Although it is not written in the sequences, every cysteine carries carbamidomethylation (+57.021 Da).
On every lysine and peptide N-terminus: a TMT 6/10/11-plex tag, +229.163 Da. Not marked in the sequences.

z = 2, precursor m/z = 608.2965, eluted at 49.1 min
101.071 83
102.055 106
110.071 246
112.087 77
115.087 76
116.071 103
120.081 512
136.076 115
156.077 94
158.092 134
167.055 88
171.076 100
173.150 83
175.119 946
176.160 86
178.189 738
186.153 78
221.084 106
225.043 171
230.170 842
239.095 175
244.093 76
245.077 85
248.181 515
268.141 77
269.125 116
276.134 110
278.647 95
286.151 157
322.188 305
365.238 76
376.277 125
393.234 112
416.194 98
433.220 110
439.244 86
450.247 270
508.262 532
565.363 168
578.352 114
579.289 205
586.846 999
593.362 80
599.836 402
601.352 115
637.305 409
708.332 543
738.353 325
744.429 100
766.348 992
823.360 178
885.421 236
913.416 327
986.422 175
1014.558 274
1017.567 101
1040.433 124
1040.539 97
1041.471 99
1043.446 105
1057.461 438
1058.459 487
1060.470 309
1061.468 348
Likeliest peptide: YDEEFQR, high
Calculated mass: 1214.5771 Da | Mass error: +1.1 ppm | Cleavages seen: 6 of 6 | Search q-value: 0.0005 | Protein match: Exportin-2 (CSE1L, P55060) | Organism: Homo sapiens | Residues the ladder does not order: none
Peak annotations: 101.071 imm. Q, 102.055 imm. E, 112.087 imm. R-NH3, 120.081 imm. F, 136.076 imm. Y, 158.092 y1-NH3+, 175.119 y1+, 230.170 cleaved tag, 286.151 y2-NH3+, 365.238 a1+, 393.234 b1+, 433.220 y3-NH3+, 450.247 y3+, 508.262 b2+, 579.289 y4+, 637.305 b3+, 708.332 y5+, 738.353 a4+, 766.348 b4+, 823.360 y6+, 885.421 a5+, 913.416 b5+, 1041.471 b6+

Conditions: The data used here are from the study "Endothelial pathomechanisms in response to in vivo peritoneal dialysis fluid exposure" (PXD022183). In terms of species, the sample is from Homo sapiens. The digestion used trypsin. Instrument: Q Exactive, HCD.